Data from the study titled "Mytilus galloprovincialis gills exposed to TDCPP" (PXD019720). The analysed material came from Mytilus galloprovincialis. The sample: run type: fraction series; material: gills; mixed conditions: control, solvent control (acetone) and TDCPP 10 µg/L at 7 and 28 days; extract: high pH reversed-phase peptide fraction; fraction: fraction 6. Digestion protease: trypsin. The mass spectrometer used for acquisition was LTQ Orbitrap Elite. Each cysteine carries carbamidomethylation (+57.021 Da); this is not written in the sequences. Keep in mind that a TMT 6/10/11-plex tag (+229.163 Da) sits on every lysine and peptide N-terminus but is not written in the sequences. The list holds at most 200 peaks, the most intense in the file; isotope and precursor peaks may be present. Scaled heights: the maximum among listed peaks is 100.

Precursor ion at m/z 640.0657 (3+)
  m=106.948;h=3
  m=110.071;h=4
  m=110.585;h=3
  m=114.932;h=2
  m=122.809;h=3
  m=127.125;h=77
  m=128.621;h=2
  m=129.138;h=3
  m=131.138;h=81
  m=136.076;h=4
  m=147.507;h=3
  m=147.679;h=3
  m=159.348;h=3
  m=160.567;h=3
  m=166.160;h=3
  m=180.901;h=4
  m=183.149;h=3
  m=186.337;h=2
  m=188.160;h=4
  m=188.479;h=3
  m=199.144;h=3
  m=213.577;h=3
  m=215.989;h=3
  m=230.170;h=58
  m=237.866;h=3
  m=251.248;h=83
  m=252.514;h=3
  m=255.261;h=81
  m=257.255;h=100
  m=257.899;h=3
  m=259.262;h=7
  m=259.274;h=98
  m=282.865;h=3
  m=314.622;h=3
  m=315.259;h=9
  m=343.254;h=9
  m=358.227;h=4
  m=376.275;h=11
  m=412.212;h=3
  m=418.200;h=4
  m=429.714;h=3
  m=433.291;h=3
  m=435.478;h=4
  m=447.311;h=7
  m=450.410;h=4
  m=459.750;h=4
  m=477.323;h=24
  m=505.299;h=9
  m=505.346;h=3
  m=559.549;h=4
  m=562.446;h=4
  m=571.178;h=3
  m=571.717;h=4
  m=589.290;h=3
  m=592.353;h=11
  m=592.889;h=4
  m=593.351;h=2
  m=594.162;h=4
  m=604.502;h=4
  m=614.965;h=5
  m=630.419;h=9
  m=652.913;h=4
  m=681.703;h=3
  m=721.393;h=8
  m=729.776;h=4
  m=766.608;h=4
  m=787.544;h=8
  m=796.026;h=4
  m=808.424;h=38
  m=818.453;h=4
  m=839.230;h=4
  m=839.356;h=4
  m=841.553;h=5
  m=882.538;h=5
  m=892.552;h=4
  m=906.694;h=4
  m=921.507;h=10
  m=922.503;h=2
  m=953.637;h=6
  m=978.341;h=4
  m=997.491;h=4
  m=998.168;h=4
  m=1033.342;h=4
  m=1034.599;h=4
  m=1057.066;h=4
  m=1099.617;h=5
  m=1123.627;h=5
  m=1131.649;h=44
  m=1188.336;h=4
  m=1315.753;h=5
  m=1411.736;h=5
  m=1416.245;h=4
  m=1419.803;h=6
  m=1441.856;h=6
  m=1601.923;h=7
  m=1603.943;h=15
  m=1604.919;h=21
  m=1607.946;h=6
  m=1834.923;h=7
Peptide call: ISKPLISEDTK (near certain)
Chemical formula: C78[13C]12H155N16[15N]3O25
Mass error: -0.1 ppm
Backbone bonds with an ion: 9 of 10
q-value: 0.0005
Observed mass: 1917.175 Da
Peaks accounted for: [(376.275, "y1"), (477.323, "y2"), (592.353, "y3"), (721.393, "y4"), (808.424, "y5"), (921.507, "y6"), (1034.599, "y7"), (1131.649, "y8"), (343.254, "b1"), (787.544, "b3"), (1441.856, "b9"), (315.259, "a1"), (230.170, "whole tag"), (127.125, "reporter ion"), (129.138, "reporter ion"), (131.138, "reporter ion"), (593.351, "y3+i"), (922.503, "y6+i")]